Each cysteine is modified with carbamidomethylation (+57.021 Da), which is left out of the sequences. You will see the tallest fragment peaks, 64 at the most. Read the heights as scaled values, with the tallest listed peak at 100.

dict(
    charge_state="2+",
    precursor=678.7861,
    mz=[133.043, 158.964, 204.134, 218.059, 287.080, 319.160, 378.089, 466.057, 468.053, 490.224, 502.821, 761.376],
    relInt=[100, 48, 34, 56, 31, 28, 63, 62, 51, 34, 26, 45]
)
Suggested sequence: CGCAFGTLGNDGK, 99%
Molecular formula: C54H85N17O20S2 | Monoisotopic mass: 1355.5598 Da | Precursor error: -1.6 ppm | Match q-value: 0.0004 | Precursor neutral mass: 1355.558 Da
Peak identities:
ion	m/z
y2+	204.13
y3+	319.16
y5+	490.22
y8+	761.38
b2+	218.06
b3+	378.09
a1+	133.04

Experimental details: Sampled organism(s): Rattus norvegicus. Sample details: method: nanoLC-MS/MS, data-dependent acquisition, label-free. Digestion was done with trypsin.